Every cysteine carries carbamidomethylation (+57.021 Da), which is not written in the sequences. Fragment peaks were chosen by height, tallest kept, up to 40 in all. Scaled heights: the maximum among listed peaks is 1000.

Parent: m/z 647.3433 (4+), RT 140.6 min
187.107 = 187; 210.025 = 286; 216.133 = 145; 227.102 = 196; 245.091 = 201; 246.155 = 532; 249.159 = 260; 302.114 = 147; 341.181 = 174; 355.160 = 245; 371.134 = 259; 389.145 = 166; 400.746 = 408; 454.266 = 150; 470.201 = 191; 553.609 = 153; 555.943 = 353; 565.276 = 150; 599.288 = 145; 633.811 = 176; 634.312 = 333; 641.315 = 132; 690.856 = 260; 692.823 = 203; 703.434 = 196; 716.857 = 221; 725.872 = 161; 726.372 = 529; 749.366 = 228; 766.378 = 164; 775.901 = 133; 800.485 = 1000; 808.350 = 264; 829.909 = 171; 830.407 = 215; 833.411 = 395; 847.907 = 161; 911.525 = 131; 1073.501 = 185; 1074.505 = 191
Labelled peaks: 216.133: y2-H2O, 341.181: int. PGSV, 355.160: int. PEQ, 400.746: y8 2+, 454.266: int. PGSVI, 553.609: b14 3+, 565.276: b9-NH3 2+, 703.434: y7, 716.857: b12 2+, 800.485: y8, 808.350: b6, 829.909: b14 2+, 830.407: b14 2+ isotope, 911.525: y9-NH3
Candidate: CWVKN[Ammonia-loss]HPIKAQSPEQPGSVILSK 35% or anything else 65%
Observed mass: 2585.344 Da

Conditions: Digestion was done with trypsin. Spectra from Q Exactive.